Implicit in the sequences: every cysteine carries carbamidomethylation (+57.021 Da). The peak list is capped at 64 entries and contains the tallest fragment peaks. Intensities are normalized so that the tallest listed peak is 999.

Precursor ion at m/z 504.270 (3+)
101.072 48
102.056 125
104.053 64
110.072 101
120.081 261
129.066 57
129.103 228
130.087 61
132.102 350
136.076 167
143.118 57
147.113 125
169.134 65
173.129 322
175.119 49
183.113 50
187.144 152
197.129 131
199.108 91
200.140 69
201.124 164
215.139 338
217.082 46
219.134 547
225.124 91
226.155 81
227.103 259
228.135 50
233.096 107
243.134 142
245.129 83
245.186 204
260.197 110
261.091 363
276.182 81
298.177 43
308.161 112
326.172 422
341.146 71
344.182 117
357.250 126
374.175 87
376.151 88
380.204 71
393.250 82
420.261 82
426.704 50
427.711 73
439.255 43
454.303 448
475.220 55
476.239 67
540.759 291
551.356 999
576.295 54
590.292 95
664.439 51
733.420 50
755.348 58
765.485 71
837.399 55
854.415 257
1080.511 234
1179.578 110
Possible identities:
  KNHPYDVPEVISL (99%)
Mods: none
Backbone bonds with an ion: 8 of 12
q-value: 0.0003
From protein: Protein CutA homolog (LOC116297729, A0A6P8I2X6)
Precursor neutral mass: 1509.788 Da
Specificity: one end was not made by the enzyme
Residues the ladder does not order: K1-H3, P4-D6
Annotated peaks:
y2: 219.134
internal-VPE: 326.172
y1: 132.102
b9^2+: 540.759
b7: 854.415
b9: 1080.511
imm Y: 136.076
y2-H2O: 201.124
imm E: 102.056
internal-VPE-H2O: 308.161
b10: 1179.578
imm H: 110.072
b10^2+: 590.292
internal-PYD: 376.151
b7^2+: 427.711
b3: 380.204
b8^2+: 476.239
b6: 755.348
internal-PYDV: 475.220
b7-NH3: 837.399
internal-PEVI: 439.255

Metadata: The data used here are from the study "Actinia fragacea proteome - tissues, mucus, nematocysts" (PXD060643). The sample is from Actinia fragacea. Recorded for this sample: extract: SDT buffer protein extract, trypsin digest. The enzyme used for digestion was trypsin. Mass spectrometer: Q Exactive HF. Fragmentation method: HCD.